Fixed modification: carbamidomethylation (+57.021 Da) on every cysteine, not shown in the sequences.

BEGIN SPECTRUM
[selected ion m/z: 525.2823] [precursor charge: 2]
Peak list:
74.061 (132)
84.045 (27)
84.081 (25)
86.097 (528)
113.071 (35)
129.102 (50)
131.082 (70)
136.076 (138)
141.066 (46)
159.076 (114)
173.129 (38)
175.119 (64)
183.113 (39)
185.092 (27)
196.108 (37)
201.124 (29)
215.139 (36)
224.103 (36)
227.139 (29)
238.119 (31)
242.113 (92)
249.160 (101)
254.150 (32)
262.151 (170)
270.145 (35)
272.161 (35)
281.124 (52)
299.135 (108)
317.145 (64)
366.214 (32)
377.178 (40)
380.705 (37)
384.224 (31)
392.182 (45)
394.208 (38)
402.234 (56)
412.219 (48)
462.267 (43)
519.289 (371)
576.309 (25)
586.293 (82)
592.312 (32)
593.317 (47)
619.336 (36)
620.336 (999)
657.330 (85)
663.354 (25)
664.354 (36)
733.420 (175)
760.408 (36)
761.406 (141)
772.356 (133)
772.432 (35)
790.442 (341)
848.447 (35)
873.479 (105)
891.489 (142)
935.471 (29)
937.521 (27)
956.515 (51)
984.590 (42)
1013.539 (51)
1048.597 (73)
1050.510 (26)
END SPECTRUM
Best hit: GTTGITGSLSR
Chance of being right: 0.99
Alternative assignments: -
Modifications: none; Formula: C42H76N14O17; Calculated mass: 1048.5513 Da; Intensity explained: 67%; Protein's organism: Candidatus Nitrosocaldus; Neutral mass: 1048.550 Da; Stretches of unproven order: G1-T2, S8-L9
Explained peaks: y6 (620.336), immonium L/I (86.097), y5 (519.289), y8 (790.442), y7 (733.420), y2 (262.151), y9 (891.489), immonium T (74.061), b2 (159.076), b4-H2O (299.135), y9-H2O (873.479), b3-H2O (242.113), a2 (131.082), b4 (317.145), y1 (175.119), b5-H2O (412.219), b2-H2O (141.066), y4 (462.267), internal SL-H2O (183.113), internal SL-CO (173.129), internal IT (215.139), internal TGI (272.161), y8-H2O (772.432), internal TGI-H2O (254.150), internal SL (201.124)

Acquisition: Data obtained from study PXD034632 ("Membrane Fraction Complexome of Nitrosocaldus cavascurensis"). Organism: Candidatus Nitrosocaldus cavascurensis. The sample: material: cell membrane fraction; medium: freshwater medium with 1 mM ammonium chloride and 1 mM pyruvate; setting: bioreactor batch culture at 68 °C, pH 7.0; extract: n-dodecyl-beta-D-maltoside solubilized membrane proteins, blue-native PAGE gel bands. Protein digestion was performed with trypsin. Data were collected on Q Exactive HF. Peaks come from MaxQuant's processed lists, in which most multiply charged fragments are given as 1+.